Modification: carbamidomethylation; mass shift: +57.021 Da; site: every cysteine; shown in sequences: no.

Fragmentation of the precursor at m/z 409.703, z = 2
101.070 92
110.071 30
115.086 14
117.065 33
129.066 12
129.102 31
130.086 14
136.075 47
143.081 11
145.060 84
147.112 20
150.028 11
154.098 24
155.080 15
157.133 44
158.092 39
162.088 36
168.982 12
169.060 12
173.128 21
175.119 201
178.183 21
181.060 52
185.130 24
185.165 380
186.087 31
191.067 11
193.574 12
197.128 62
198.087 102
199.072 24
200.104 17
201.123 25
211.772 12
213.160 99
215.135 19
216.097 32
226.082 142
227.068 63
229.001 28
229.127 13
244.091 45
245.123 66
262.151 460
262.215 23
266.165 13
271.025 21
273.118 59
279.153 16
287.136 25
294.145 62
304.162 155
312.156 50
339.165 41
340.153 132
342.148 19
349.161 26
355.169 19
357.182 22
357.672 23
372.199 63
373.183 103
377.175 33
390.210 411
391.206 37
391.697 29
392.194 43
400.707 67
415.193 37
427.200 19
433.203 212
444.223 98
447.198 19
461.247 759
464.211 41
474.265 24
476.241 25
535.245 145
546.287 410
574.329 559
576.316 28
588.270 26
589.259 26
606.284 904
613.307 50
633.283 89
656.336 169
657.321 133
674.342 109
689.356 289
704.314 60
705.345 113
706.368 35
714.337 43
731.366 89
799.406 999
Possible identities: {"SGQLEER": "secure"}
Modified residues: none
Formula: C32H55N11O14
Calculated monoisotopic mass: 817.3930 Da
Share of listed intensity explained: 21%
Backbone bonds with an ion: 6 of 6
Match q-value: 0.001
Residues whose order the peaks leave open: none
Annotated peaks: 175.119 -> y1, 304.162 -> y2, 433.203 -> y3, 546.287 -> y4, 674.342 -> y5, 731.366 -> y6, 145.060 -> b2, 273.118 -> b3, 158.092 -> y1-NH3, 287.136 -> y2-NH3, 415.193 -> y3-H2O, 656.336 -> y5-H2O, 657.321 -> y5-NH3, 714.337 -> y6-NH3, 357.182 -> y6-H2O^2+, 357.672 -> y6-NH3^2+, 117.065 -> a2, 245.123 -> a3, 101.070 -> immonium Q
Probable second peptide in the scan: LVAASDSR/2 at m/z 409.72, with 213.160 -> b2, 262.151 -> y2, 377.175 -> y3, 464.211 -> y4, 535.245 -> y5, 606.284 -> y6

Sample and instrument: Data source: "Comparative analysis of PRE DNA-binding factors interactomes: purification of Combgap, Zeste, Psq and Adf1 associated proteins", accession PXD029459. Sample organism: Drosophila melanogaster. Recorded for this sample: strain: S2 cells; material: nuclear extract; extract: immunoprecipitation eluate. The proteins underwent trypsin digestion. Measured on Orbitrap Fusion Lumos.